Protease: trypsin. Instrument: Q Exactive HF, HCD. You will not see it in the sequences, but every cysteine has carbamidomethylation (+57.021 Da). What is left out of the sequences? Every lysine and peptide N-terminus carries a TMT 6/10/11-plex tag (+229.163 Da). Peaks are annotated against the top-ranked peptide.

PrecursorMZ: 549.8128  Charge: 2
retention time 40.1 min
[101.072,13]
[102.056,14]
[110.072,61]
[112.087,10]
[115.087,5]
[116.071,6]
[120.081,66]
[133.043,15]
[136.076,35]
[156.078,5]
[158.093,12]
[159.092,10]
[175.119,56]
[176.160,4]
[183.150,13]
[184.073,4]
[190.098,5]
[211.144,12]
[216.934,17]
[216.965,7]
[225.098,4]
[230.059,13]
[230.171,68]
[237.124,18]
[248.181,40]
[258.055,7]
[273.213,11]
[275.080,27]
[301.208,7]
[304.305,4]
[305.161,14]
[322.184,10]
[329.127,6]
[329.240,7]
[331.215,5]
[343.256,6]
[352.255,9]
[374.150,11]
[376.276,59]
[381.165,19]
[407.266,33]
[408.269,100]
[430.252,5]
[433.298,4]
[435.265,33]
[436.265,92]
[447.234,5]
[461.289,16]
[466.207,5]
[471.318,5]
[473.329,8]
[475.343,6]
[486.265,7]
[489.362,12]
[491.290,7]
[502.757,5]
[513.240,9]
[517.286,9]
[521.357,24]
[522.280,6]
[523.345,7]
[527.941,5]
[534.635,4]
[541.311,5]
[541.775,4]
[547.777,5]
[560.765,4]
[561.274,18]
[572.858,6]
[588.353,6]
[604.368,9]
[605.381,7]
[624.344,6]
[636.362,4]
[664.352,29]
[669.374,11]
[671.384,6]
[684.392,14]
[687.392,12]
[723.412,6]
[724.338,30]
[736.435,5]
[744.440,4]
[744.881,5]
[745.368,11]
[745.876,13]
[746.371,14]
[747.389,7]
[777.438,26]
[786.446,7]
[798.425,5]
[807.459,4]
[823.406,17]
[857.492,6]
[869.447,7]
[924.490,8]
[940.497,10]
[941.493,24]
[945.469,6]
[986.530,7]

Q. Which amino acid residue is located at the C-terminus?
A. It is arginine (R).

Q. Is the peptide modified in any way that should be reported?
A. None.

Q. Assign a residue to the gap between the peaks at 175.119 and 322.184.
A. They sit 147.065 apart, and that matches phenylalanine (F) (residue mass 147.068).

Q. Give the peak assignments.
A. 102.056 = E immonium; 112.087 = R-17 immonium; 120.081 = F immonium; 158.093 = y1-17; 175.119 = y1; 230.171 = intact tag; 273.213 = a1; 301.208 = b1; 305.161 = y2-17; 322.184 = y2; 430.252 = b2; 517.286 = b3; 636.362 = a4; 664.352 = b4; 669.374 = y5; 777.438 = b5; 798.425 = y6

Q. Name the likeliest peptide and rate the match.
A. AESFIFR (firm)